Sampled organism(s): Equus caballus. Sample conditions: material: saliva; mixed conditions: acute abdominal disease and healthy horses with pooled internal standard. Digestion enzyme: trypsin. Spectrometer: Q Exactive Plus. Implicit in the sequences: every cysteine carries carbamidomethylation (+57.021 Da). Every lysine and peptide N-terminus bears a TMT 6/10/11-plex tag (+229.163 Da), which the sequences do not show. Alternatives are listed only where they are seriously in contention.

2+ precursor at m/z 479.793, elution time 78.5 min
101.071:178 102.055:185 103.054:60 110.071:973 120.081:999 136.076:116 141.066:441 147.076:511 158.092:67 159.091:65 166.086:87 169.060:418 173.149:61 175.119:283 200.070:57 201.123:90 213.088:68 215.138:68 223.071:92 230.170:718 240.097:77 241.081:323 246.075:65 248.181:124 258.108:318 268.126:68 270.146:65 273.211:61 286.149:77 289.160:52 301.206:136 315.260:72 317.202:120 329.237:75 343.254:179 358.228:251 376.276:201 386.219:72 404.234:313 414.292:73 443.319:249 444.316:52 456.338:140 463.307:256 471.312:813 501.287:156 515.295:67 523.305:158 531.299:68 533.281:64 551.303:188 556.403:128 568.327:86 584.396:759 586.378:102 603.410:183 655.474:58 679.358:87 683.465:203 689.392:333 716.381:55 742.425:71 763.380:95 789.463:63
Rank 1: AGLLVEQ
Probability correct: 95%
Modifications: only the fixed ones; Calculated monoisotopic mass: 957.5698 Da; Intensity explained: 36%; Bond coverage: 6 of 6; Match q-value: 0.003; Observed mass: 957.571 Da; Termini: one end was not made by the enzyme
What each peak is: Imm-Q = 101.071; Imm-E = 102.055; y1 = 147.076; cleaved tag = 230.170; y2-H2O = 258.108; a1 = 273.211; b1 = 301.206; b2 = 358.228; a3 = 443.319; b3 = 471.312; a4 = 556.403; b4 = 584.396; a5 = 655.474; b5 = 683.465